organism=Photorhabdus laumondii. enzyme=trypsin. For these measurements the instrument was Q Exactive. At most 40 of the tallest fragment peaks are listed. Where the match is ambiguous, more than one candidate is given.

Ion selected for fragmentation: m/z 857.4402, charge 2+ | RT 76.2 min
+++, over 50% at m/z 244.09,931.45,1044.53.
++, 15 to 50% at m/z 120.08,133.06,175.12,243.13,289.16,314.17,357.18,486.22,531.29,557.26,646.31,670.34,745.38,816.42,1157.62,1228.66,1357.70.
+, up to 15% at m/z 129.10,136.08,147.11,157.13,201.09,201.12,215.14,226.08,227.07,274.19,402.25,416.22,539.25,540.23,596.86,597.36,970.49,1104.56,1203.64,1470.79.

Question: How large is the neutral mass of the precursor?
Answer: It is 1712.866 Da, since (m/z − 1.00728) × 2 gives that value.

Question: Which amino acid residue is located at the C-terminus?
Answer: Arginine (R)

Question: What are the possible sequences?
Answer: DQLEAIIDAVDELNR (99%)

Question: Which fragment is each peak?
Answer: y1 = 175.12; internal-EA = 201.09; internal-LE-CO = 215.14; b2-H2O = 226.08; b2-NH3 = 227.07; internal-LE = 243.13; b2 = 244.09; y2 = 289.16; internal-LEA = 314.17; b3 = 357.18; y3 = 402.25; b4 = 486.22; y4 = 531.29; b5-H2O = 539.25; b5-NH3 = 540.23; b5 = 557.26; y5 = 646.31; b6 = 670.34; y6 = 745.38; y7 = 816.42; y8 = 931.45; y9 = 1044.53; y10 = 1157.62; y11 = 1228.66; y12 = 1357.70; y13 = 1470.79

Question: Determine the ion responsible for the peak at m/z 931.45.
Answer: Assignment for m/z 931.45: y8, i.e. the last 8 residues (DAVDELNR), charge 1+.

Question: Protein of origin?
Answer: RNA helicase (hrpA, A0A6L9JGR8), residues 219 to 233.

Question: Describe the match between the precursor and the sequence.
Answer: m/z calculated: 857.4363. Resulting error: +4.5 ppm.